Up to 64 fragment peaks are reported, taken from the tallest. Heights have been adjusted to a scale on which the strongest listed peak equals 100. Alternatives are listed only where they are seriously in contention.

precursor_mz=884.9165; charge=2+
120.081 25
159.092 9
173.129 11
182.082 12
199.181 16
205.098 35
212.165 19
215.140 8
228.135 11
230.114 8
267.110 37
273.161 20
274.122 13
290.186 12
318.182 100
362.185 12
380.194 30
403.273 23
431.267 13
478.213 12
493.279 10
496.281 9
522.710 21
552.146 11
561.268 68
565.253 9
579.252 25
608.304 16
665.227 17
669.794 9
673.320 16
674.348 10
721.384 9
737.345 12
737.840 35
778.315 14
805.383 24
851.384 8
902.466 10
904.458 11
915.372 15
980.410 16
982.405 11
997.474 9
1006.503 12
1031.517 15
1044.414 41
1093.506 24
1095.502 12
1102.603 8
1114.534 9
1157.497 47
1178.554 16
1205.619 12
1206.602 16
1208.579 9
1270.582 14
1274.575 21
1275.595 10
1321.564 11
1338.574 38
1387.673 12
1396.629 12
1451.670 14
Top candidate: FGIIC(cam)M(ox)EDLIHEIY, probability 0.99
Modified residues: carbamidomethylation on C5 and oxidation on M6; Chemical formula: C80H121N17O24S2; Monoisotopic mass: 1767.8212 Da; Error: -1.5 ppm; Matched intensity: 48%; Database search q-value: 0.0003; Protein's organism: Mus musculus; Observed mass: 1767.818 Da; Termini: one end was not made by the enzyme; Order taken from the database: F1-G2
Ion assignments:
  120.081 immonium F
  182.082 y1
  205.098 b2
  290.186 a3
  318.182 b3
  362.185 int. IHE-H2O
  380.194 int. IHE
  403.273 a4
  431.267 b4
  493.279 int. LIHE
  552.146 int. C(cam)M(ox)ED
  561.268 y4
  669.794 y10(2+)
  673.320 b11(2+)
  674.348 y5
  737.840 b12(2+)
  902.466 y7
  982.405 b8
  1031.517 y8
  1095.502 b9
  1178.554 y9
  1208.579 b10
  1274.575 y10-CH4SO
  1338.574 y10
  1451.670 y11

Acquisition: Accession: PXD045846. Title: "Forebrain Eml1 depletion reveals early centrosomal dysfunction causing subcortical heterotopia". The sample was prepared from Mus musculus. The digestion used trypsin. Instrument and fragmentation method: Q Exactive, HCD.